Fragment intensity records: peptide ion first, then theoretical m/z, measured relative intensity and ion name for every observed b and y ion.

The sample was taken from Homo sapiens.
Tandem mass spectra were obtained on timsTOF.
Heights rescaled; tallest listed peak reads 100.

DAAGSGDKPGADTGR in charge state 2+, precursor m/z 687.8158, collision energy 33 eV
333.188 40 y3
519.252 46 y5
574.210 45 b7
576.274 60 y6
673.326 100 y7
702.305 25 b8
801.421 38 y8
1042.444 26 b12
1060.502 27 y11
1117.523 28 y12

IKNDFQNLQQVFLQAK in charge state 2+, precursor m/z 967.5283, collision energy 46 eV
459.293 59 y4
471.256 49 b4
746.383 49 b6
833.488 59 y7
860.426 100 b7
961.547 38 y8
1188.674 38 y10
1229.627 66 b10

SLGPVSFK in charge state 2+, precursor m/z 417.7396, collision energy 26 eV
201.123 69 b2
258.145 74 b3
294.181 69 y2
355.198 69 b4
381.213 57 y3
454.266 29 b5
541.298 65 b6
577.334 64 y5
634.356 100 y6

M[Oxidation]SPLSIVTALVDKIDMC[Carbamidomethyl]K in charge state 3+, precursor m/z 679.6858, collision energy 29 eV
438.184 100 y3
445.212 33 b4
645.328 39 b6
647.331 60 y11^2
666.295 16 y5
744.396 55 b7
794.390 46 y6
796.923 38 y14^2
853.465 57 y15^2
901.991 54 y16^2
916.481 25 b9
945.507 61 y17^2
1008.485 29 y8
1121.569 40 y9
1293.654 34 y11
1392.723 18 y12

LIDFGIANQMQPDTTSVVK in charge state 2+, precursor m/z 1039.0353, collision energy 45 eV
246.181 54 y2
342.202 35 b3
345.250 38 y3
432.282 22 y4
489.271 36 b4
533.329 36 y5
546.292 46 b5
634.377 35 y6
659.376 48 b6
730.413 23 b7
844.456 21 b8
846.457 100 y8
972.515 51 b9
974.515 28 y9
1103.555 24 b10
1105.556 25 y10
1231.614 15 b11
1233.614 29 y11
1347.657 35 y12
1418.694 61 y13
1588.800 35 y15
1645.789 18 b15

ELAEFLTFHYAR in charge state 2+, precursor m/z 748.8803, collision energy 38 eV
409.219 54 y3
443.214 49 b4
546.278 18 y4
590.282 58 b5
693.347 31 y5
703.366 30 b6
794.394 100 y6
804.414 17 b7
907.478 34 y7
1054.547 42 y8
1088.541 23 b9
1183.589 20 y9
1254.627 22 y10

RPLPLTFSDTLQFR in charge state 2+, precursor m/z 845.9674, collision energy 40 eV
563.330 39 y4
577.382 100 b5
664.378 65 y5
1027.557 39 b9
1114.553 100 y9